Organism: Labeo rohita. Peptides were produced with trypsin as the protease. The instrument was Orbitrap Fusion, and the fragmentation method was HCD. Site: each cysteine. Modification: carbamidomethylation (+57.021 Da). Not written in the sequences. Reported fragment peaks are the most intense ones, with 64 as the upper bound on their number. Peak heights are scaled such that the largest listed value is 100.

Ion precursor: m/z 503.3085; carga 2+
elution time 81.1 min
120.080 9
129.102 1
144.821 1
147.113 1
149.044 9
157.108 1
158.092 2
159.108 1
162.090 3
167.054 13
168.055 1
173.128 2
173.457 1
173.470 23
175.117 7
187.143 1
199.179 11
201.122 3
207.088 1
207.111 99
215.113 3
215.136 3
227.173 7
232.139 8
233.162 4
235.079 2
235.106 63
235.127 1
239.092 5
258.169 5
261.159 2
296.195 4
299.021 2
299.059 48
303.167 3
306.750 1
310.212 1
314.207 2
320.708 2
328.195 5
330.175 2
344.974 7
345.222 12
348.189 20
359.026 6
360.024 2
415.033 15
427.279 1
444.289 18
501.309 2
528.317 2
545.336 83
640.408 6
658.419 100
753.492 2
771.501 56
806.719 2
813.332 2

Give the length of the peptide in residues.
Residue count: 9.

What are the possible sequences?
SFILTVLGR
Confidence: 99%

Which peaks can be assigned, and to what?
- 175.117: y1
- 232.139: y2
- 345.222: y3
- 444.289: y4
- 545.336: y5
- 658.419: y6
- 771.501: y7
- 235.106: b2
- 348.189: b3
- 157.108: y1-H2O
- 158.092: y1-NH3
- 215.113: y2-NH3
- 328.195: y3-NH3
- 640.408: y6-H2O
- 320.708: y6-H2O 2+
- 753.492: y7-H2O
- 330.175: b3-H2O
- 207.111: a2
- 173.128: int(TV-CO)
- 187.143: int(LT-CO)
- 199.179: int(IL-CO)
- 201.122: int(TV)
- 215.136: int(LT)
- 227.173: int(IL)
- 233.162: int(FI-CO)
- 261.159: int(FI)
- 296.195: int(LTV-H2O)
- 314.207: int(LTV)
- 120.080: imm F

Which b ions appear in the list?
b2 and b3.

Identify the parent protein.
Collagen alpha-6(VI) chain (H4Q32_017381, A0ABQ8LZM1), residues 1963 to 1971.